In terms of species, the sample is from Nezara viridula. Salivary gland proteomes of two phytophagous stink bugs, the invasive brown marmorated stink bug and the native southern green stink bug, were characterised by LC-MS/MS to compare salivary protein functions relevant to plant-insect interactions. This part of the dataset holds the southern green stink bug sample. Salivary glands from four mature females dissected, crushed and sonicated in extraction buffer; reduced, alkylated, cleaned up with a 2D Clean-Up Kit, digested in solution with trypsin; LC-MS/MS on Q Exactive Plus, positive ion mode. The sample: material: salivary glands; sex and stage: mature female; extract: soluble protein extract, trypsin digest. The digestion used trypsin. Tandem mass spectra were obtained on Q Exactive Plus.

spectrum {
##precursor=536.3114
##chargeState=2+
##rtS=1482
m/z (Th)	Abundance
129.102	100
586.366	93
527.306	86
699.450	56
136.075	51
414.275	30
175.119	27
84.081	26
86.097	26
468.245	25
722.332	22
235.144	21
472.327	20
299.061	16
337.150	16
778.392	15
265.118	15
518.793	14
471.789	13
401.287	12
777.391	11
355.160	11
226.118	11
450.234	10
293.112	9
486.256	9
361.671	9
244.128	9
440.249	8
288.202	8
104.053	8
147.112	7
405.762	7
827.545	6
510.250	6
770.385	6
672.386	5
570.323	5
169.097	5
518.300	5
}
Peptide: EDKINALLR
Confidence in the match: almost certain
Other contenders: none close
Modifications: none
Elemental formula: C46H82N14O15
Monoisotopic mass: 1070.6084 Da
Precursor error: -0.2 ppm
Bonds covered: 8 of 8
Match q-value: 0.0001
Protein: Large ribosomal subunit protein uL30 (NEZAVI_LOCUS8532, A0A9P0HBI2)
Protein positions: 260-268
Taxon: Nezara viridula
Residues whose order the peaks leave open: none
Assignments: 586.37 y5, 527.31 precursor-H2O(2+), 699.45 y6, 414.28 y7(2+), 175.12 y1, 84.08 imm K-NH3, 86.10 imm L/I, 468.25 b4-H2O, 472.33 y4, 471.79 y8(2+), 401.29 y3, 355.16 b3-H2O, 486.26 b4, 244.13 int. DK, 440.25 b8-H2O(2+), 288.20 y2, 405.76 y7-NH3(2+), 827.55 y7